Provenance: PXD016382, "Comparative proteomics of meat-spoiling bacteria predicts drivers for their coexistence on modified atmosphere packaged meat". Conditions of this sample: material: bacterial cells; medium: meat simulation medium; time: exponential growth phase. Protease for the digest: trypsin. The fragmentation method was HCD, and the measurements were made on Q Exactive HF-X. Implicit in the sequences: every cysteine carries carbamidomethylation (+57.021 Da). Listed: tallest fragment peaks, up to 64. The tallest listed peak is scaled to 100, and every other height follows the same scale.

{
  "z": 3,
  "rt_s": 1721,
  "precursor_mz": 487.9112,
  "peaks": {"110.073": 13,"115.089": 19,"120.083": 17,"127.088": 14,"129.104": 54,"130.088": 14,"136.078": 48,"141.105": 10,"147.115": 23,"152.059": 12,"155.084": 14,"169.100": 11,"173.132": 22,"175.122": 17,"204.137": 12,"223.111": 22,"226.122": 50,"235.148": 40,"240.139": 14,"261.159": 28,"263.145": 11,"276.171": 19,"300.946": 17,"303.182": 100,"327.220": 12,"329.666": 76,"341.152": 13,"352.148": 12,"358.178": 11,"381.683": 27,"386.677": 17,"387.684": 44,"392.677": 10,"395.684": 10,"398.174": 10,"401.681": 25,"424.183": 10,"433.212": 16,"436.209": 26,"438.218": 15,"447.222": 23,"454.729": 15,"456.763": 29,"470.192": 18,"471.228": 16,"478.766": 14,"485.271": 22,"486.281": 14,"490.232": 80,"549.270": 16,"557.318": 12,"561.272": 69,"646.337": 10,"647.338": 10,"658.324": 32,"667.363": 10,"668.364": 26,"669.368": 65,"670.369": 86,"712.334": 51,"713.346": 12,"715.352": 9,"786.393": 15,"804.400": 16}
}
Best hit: EKFVAN[+0.9840]GGPAGGDGGK [good]
PTMs: deamidation on N6; Theoretical neutral mass: 1460.6896 Da; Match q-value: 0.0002; Neutral mass: 1460.712 Da; Order not shown by the fragments: E1-G7, G12-D13
Identified fragments:
490.232,y6
329.666,y8²⁺
561.272,y7
129.104,y1-H2O
226.122,int GPA
658.324,y8
261.159,y3
147.115,y1
120.083,Imm-F
804.400,b8
433.212,y5
786.393,b8-H2O
486.281,b4-H2O
130.088,y1-NH3
240.139,b2-H2O
557.318,b5-H2O
204.137,y2
358.178,y9²⁺
398.174,int PAGGD
715.352,y9